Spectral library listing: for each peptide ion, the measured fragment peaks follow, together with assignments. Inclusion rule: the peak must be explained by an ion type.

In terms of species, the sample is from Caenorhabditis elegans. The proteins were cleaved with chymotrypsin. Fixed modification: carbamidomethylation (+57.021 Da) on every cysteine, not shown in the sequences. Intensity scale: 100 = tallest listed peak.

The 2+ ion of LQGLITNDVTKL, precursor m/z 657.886
1073.622 | 100 y10; 299.172 | 84 b3; 242.150 | 72 b2; 790.433 | 64 y7; 903.516 | 51 y8; 230.150 | 35 int TK; 260.198 | 35 y2; 225.124 | 34 b2-NH3
331.126 | 30 int TND; 361.245 | 27 y3; 384.262 | 24 a4; 430.195 | 20 int TNDV; 444.210 | 19 int ITND; 689.385 | 16 y6; 412.257 | 14 b4; 282.146 | 13 b3-NH3
1016.602 | 12 y9; 460.314 | 12 y4; 1184.654 | 12 y11-NH3; 186.088 | 11 int QG; 284.198 | 11 int GLI; 1183.671 | 10 b11; 575.341 | 10 y5; 1055.613 | 9 y10-H2O
772.424 | 8 y7-H2O; 216.098 | 8 int TN; 329.147 | 8 int NDV; 230.077 | 6 int ND
Posterior probability: 0.99

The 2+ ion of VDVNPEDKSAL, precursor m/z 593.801
759.389 | 100 y7; 215.103 | 64 b2; 470.225 | 38 int PEDK; 187.108 | 32 a2; 342.130 | 26 int PED; 628.294 | 23 int PEDKSA; 557.258 | 22 int PEDKS; 214.119 | 21 int VN
314.172 | 19 b3; 533.294 | 18 y5; 244.130 | 14 int DK; 418.266 | 13 y4; 329.146 | 12 int DVN; 873.432 | 12 y8; 132.102 | 11 y1; 855.422 | 10 y8-H2O
212.103 | 9 int NP; 662.337 | 8 y6; 741.378 | 8 y7-H2O; 456.174 | 8 int NPED; 159.077 | 7 int SA; 331.162 | 7 int DKS; 313.151 | 7 int DKS-H2O; 197.092 | 6 b2-H2O
Posterior probability: 0.99

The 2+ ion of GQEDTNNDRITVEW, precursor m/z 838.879
316.130 | 100 y2-H2O; 1315.627 | 86 a12; 186.088 | 69 b2; 1362.631 | 50 y11; 205.097 | 44 y1; 1491.674 | 42 y12; 1030.421 | 40 b9; 169.061 | 39 b2-NH3
1247.604 | 36 y10; 159.092 | 29 immonium W; 1146.556 | 28 y9; 1244.549 | 27 b11; 201.124 | 27 int TV; 1472.666 | 26 b13; 1226.546 | 26 b11-H2O; 1115.512 | 25 a10
1216.558 | 24 a11; 803.442 | 23 y6; 1444.665 | 23 a13; 1343.622 | 21 b12; 229.119 | 19 int VE; 1032.515 | 18 y8; 918.470 | 13 y7; 1143.504 | 12 b10
173.129 | 12 int TV-CO; 315.130 | 11 b3
Posterior probability: 0.99

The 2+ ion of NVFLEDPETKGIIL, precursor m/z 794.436
186.124 | 100 a2; 214.119 | 68 b2; 361.188 | 64 b3; 1230.601 | 51 b11; 626.352 | 41 int PETKGI; 870.531 | 34 y8; 233.165 | 27 int FL-CO; 456.247 | 25 int PETK
1343.685 | 25 b12; 245.186 | 25 y2; 513.268 | 21 int PETKG; 261.160 | 18 int FL; 230.150 | 15 int TK; 328.151 | 15 int PET; 505.231 | 12 int FLED; 227.103 | 12 int PE
543.387 | 12 y5; 1212.592 | 10 b11-H2O; 171.113 | 10 int GI; 1315.691 | 9 a12; 443.179 | 8 int DPET; 143.118 | 8 int GI-CO; 644.436 | 8 y6; 1374.754 | 8 y12
1114.599 | 7 y10
Posterior probability: 0.99

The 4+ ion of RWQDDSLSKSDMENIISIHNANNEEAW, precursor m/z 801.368
205.097 | 100 y1; 901.420 | 61 b7; 988.455 | 55 b8; 276.135 | 41 y2; 159.092 | 37 immonium W; 1318.606 | 36 b11; 1692.737 | 36 b14; 701.303 | 34 b5
788.337 | 23 b6; 586.276 | 21 b4; 1116.544 | 19 b9; 873.423 | 19 a7; 970.443 | 17 b8-H2O; 960.463 | 16 a8; 1675.717 | 14 b14-NH3; 471.247 | 11 b3
1987.931 | 10 b17-H2O; 2370.119 | 10 b20; 1788.795 | 9 b15-NH3; 852.410 | 9 b22+++; 216.135 | 9 int SK; 252.109 | 9 int HN; 814.395 | 8 b21+++; 488.216 | 8 int MENI
Posterior probability: 0.99